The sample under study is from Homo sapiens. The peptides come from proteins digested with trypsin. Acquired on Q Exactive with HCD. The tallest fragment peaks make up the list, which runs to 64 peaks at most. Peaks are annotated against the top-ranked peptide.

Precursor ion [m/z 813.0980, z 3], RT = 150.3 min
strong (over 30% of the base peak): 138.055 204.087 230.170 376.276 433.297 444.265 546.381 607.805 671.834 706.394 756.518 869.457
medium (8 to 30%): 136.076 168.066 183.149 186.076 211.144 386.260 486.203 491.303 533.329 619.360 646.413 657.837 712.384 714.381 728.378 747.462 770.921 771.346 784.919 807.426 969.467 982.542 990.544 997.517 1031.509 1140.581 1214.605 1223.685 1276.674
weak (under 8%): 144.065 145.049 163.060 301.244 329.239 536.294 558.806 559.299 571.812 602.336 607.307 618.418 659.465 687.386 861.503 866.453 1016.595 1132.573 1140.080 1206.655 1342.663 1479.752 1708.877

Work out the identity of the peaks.
376.276 -> y(1), 491.303 -> y(2), 619.360 -> y(3), 706.394 -> y(4), 869.457 -> y(5), 982.542 -> y(6), 1223.685 -> y(8), 1708.877 -> y(12), 997.517 -> y(14)^2, 329.239 -> b(1), 444.265 -> b(2), 1214.605 -> b(8), 607.805 -> b(8)^2, 1342.663 -> b(9), 671.834 -> b(9)^2, 728.378 -> b(10)^2, 784.919 -> b(11)^2, 866.453 -> b(12)^2, 1031.509 -> b(15)^2, 602.336 -> y(3)-NH3, 1206.655 -> y(8)-NH3, 712.384 -> b(4)-NH3, 969.467 -> b(6)-NH3, 301.244 -> a(1), 807.426 -> precursor-NH3^3, 486.203 -> internal PC(cam)ID, 136.076 -> Imm-Y, 230.170 -> whole tag

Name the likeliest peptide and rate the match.
  (tmt)-VDERPC(cam)IDQLLYSQDK(tmt) 0.99

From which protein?
GDP-fucose protein O-fucosyltransferase 2 (POFUT2, Q9Y2G5), residues 156 to 171.